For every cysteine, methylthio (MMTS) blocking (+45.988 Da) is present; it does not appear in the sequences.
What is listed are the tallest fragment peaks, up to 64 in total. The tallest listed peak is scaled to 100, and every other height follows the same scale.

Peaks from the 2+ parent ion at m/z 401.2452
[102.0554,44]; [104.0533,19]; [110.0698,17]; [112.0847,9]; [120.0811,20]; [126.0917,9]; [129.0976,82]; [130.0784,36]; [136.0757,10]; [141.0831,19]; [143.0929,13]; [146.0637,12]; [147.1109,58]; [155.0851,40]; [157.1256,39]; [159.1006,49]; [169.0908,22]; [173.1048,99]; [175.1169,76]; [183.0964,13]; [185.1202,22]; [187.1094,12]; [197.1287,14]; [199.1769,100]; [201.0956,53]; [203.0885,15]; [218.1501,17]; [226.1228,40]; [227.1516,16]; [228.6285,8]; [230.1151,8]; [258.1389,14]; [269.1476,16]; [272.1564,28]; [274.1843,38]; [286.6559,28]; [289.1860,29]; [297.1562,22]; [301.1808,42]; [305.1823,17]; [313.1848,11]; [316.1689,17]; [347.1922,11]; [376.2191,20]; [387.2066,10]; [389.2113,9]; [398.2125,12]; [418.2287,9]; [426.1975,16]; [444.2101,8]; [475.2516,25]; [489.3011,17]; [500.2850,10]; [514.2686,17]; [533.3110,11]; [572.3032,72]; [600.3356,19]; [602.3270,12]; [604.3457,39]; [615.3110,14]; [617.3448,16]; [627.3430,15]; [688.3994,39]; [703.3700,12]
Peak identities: 147.1109 -> y1, 305.1823 -> y3, 376.2191 -> y4, 489.3011 -> y5, 688.3994 -> y7, 313.1848 -> b3, 600.3356 -> y6-17
Best candidate: IAQLAGTK, 90%
PTMs: none
Elemental formula: C35H64N10O11
Monoisotopic mass: 800.4756 Da
Precursor mass error: +0.3 ppm
Bonds covered: 5 of 7
Protein match: Nucleoprotein TPR (TPR, A0A8V0ZIK0)
Location: 1654-1661
Organism: Gallus gallus
Observed mass: 800.476 Da
Residues whose order the peaks leave open: A2-Q3, G6-T7
Probably mixed in: IIPGAAEK [z=2] - 347.1922 -> y3, 418.2287 -> y4, 475.2516 -> y5, 572.3032 -> y6

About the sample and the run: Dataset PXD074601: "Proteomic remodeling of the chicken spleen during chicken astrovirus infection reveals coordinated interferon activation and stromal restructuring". Organism: Gallus gallus. Sample details: strain: specific-pathogen-free White Leghorn; material: spleen; time: 4 days post-infection. Digestion was done with trypsin. The peptides were measured on Q Exactive.